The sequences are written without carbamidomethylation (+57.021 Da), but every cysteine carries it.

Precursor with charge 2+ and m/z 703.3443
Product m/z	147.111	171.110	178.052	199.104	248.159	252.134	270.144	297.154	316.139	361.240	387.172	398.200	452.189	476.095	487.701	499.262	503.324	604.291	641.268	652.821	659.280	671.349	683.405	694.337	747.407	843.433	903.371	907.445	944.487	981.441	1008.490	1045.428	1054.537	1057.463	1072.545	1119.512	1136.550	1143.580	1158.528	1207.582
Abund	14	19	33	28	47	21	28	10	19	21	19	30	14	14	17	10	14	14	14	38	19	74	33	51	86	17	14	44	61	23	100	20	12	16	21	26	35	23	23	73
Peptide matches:
* TPAQTCPM[Oxidation]AAITK	0.99
Modified residues: oxidation on M8; Elemental formula: C58H100N16O20S2; Precursor mass error: -0.1 ppm; Stretches of unproven order: P7-M8
Peak labels: 147.111 -> y_1 | 248.159 -> y_2 | 361.240 -> y_3 | 503.324 -> y_5 | 747.407 -> y_7 | 907.445 -> y_8 | 1008.490 -> y_9 | 1136.550 -> y_10 | 1207.582 -> y_11 | 604.291 -> y_11^2 | 652.821 -> y_12^2 | 199.104 -> b_2 | 270.144 -> b_3 | 398.200 -> b_4 | 659.280 -> b_6 | 903.371 -> b_8 | 1045.428 -> b_10 | 1158.528 -> b_11 | 683.405 -> y_7-64 | 843.433 -> y_8-64 | 944.487 -> y_9-64 | 1072.545 -> y_10-64 | 1119.512 -> y_10-17 | 1143.580 -> y_11-64 | 252.134 -> b_3-18 | 641.268 -> b_6-18 | 981.441 -> b_10-64 | 171.110 -> a_2 | 671.349 -> precursor-64^2 | 694.337 -> precursor-18^2 | 297.154 -> int(PAQ) | 387.172 -> int(PM[Oxidation]AA)

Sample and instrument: Source species: Sus scrofa domesticus. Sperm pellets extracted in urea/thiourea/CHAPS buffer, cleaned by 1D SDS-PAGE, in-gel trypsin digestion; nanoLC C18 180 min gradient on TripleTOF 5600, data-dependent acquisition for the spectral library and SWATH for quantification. The peptides come from proteins digested with trypsin. Measured on TripleTOF 5600.